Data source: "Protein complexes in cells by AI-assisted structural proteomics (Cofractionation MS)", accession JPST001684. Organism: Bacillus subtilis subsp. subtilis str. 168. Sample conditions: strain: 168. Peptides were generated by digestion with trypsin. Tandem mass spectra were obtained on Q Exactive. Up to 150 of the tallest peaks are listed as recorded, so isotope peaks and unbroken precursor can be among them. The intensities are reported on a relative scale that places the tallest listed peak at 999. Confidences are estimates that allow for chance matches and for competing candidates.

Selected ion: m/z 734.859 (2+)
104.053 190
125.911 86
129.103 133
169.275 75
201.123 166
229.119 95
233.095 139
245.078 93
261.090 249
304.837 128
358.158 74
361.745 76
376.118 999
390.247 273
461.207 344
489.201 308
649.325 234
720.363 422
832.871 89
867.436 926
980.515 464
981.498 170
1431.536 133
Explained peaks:
m/z 104.05: Imm-M
m/z 129.10: y1-H2O
m/z 201.12: DI-CO internal
m/z 229.12: DI internal
m/z 233.10: a2
m/z 245.08: ED internal
m/z 261.09: b2
m/z 358.16: EDI internal
m/z 376.12: b3
m/z 390.25: y3
m/z 461.21: a4
m/z 489.20: b4
m/z 649.33: y6
m/z 720.36: y7
m/z 867.44: y8
m/z 980.52: y9
Proposed peptide: MEDIIFAGSDSRK (secure, 99%)
Modifications: none; Formula: C62H101N17O22S; Calculated mass: 1467.7028 Da; Bond coverage: 7 of 12; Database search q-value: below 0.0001; Source protein: Chromosome partition protein Smc (smc, P51834); Taxon: Bacillus subtilis